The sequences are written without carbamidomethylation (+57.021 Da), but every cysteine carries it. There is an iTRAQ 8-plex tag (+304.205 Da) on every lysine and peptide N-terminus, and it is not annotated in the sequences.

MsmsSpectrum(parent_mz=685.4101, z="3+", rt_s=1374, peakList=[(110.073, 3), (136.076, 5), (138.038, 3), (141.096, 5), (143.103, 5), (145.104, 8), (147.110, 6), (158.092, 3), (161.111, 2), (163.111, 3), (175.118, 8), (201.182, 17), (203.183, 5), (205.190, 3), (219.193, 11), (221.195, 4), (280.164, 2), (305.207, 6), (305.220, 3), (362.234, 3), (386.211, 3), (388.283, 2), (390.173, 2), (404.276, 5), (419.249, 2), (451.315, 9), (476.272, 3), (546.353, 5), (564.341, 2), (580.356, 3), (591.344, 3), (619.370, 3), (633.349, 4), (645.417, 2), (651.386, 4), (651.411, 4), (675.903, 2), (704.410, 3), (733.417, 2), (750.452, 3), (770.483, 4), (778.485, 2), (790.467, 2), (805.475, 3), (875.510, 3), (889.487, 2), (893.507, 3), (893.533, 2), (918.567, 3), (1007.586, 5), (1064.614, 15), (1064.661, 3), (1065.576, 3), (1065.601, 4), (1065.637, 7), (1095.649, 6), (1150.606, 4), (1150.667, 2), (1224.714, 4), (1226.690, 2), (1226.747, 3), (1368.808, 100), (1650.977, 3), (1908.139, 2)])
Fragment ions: 136.076 imm(Y), 158.092 y1-NH3, 175.118 y1, 404.276 b1, 546.353 b3, 645.417 b4, 770.483 y3, 790.467 y11++, 1095.649 y6, 1650.977 y12
Proposed peptide: VAAVSLNPIDYKR
Assignment confidence: 90%
Could also be: -
Elemental formula: C79[13C]14H156N24[15N]2O25; Monoisotopic mass: 2053.2145 Da; Precursor error: -2.9 ppm; Intensity explained: 12%; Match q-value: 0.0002; Order not fixed by the main ion series: S5-N7, P8-D10, Y11-K12

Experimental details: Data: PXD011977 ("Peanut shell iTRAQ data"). Taxonomy: Arachis hypogaea. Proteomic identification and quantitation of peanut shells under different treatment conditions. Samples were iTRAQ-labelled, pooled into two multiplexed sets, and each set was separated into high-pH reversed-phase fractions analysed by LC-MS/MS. The sample: run type: fraction series; material: shell; extract: high-pH reversed-phase peptide fraction; itraq channels: mixed treatment conditions. Proteolysis: trypsin. Instrument | TripleTOF 5600.